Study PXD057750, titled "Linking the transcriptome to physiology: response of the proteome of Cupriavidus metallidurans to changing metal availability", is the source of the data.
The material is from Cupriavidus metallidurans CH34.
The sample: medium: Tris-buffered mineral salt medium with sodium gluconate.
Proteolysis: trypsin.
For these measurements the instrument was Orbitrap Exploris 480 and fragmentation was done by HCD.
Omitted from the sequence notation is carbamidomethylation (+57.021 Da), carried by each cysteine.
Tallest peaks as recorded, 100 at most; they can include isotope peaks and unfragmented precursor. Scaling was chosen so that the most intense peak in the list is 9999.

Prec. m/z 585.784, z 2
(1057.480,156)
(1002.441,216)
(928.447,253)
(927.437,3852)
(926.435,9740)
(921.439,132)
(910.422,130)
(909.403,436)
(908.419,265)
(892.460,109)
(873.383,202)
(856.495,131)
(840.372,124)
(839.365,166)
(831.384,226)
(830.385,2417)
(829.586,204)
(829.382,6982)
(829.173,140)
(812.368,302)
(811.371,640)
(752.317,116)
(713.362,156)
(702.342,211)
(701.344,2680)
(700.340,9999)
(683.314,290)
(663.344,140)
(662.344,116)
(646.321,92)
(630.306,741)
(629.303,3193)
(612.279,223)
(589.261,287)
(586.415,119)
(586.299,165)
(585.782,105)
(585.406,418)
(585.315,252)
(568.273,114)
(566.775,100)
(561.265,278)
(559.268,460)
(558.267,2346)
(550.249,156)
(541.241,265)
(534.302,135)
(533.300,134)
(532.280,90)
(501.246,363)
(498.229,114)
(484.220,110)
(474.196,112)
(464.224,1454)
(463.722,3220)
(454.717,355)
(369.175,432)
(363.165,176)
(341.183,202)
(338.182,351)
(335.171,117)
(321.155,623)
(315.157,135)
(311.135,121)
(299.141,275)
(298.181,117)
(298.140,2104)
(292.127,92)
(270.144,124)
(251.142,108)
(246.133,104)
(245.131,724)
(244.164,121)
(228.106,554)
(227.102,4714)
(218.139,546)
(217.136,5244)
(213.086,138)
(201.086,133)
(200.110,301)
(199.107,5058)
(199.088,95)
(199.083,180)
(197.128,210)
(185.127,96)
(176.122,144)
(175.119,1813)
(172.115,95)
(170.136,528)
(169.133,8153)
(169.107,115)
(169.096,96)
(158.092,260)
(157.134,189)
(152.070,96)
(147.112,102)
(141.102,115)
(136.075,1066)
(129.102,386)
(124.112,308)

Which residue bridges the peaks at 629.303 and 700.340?
The match is alanine (A): gap 71.037, residue mass 71.037.

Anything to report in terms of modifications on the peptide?
No modification to report.

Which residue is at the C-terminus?
R = arginine.

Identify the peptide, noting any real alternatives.
LMPEAAGYYR - near certain, 99%

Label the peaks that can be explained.
136.075 -> Y immonium | 158.092 -> y_1-NH3 | 175.119 -> y_1 | 176.122 -> y_1+i | 199.107 -> internal PE-CO | 200.110 -> internal PE-CO+i | 201.086 -> internal EA | 217.136 -> a_2 | 218.139 -> a_2+i | 227.102 -> internal PE | 228.106 -> internal PE+i | 245.131 -> b_2 | 246.133 -> b_2+i | 292.127 -> internal AGY | 298.140 -> internal PEA | 299.141 -> internal PEA+i | 315.157 -> y_5²⁺ | 321.155 -> y_2-NH3 | 338.182 -> y_2 | 363.165 -> internal AAGY | 369.175 -> internal PEAA | 454.717 -> y_8-H2O²⁺ | 463.722 -> y_8²⁺ | 464.224 -> y_8²⁺+i | 484.220 -> y_3-NH3 | 501.246 -> y_3 | 541.241 -> y_4-NH3 | 558.267 -> y_4 | 559.268 -> y_4+i | 585.782 -> precursor²⁺ | 589.261 -> internal PEAAGY | 612.279 -> y_5-NH3 | 629.303 -> y_5 | 630.306 -> y_5+i | 683.314 -> y_6-NH3 | 700.340 -> y_6 | 701.344 -> y_6+i | 702.342 -> y_6+2i | 811.371 -> y_7-H2O | 812.368 -> y_7-H2O+i | 829.382 -> y_7 | 830.385 -> y_7+i | 831.384 -> y_7+2i | 908.419 -> y_8-H2O | 909.403 -> y_8-NH3 | 926.435 -> y_8 | 927.437 -> y_8+i | 928.447 -> y_8+2i | 1057.480 -> y_9

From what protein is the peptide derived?
Soluble lytic murein transglycosylase (Rmet_0176, Q1LS14), residues 290 to 299.

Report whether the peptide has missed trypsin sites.
Missed sites: 0.

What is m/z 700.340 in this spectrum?
m/z 700.340 is labelled y_6, which refers to the last 6 residues (AAGYYR), charge 1+.